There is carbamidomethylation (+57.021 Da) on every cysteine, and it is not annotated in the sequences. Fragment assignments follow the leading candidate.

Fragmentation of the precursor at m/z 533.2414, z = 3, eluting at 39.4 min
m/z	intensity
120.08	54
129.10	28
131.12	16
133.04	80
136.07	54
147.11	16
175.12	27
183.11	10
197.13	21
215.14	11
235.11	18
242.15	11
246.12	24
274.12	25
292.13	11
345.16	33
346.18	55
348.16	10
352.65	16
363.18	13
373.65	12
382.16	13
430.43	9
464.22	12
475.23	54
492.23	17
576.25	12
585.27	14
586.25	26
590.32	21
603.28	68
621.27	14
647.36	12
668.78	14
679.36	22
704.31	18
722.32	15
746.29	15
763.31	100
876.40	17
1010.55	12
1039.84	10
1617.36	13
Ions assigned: 175.12 y1 +R, 346.18 y3 +GN, 475.23 y4 +E, 603.28 y5 +Q, 763.31 y6 +C, 382.16 y6++, 876.40 y7 +L, 274.12 b2 +CL, 345.16 b3 +A, 492.23 b4 +F, 621.27 b5 +E, 722.32 b6 +T, 585.27 y5-H2O, 586.25 y5-NH3, 746.29 y6-NH3, 373.65 y6-NH3++, 704.31 b6-H2O, 133.04 a1, 246.12 a2, 197.13 TL-H2O internal, 215.14 TL internal, 120.08 Imm-F
Best match: CLAFETLCQEGNR
Confidence in the match: 0.99
Not ruled out: nothing close
Mods: only the fixed ones
Monoisotopic mass: 1596.7025 Da
Error: -0.1 ppm
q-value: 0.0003
Protein: Cell division cycle protein 23 homolog (mat-3, Q19294)
Residues: 603-615
Organism: Caenorhabditis elegans
Neutral mass: 1596.702 Da

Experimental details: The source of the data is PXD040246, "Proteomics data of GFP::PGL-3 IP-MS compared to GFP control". The specimen is from Caenorhabditis elegans. Experimental condition: material: embryos; treatment: heat stress (26 °C); extract: GFP-Trap immunoprecipitation. The peptides come from proteins digested with trypsin. The instrument was Orbitrap Exploris 480, and the fragmentation method was HCD.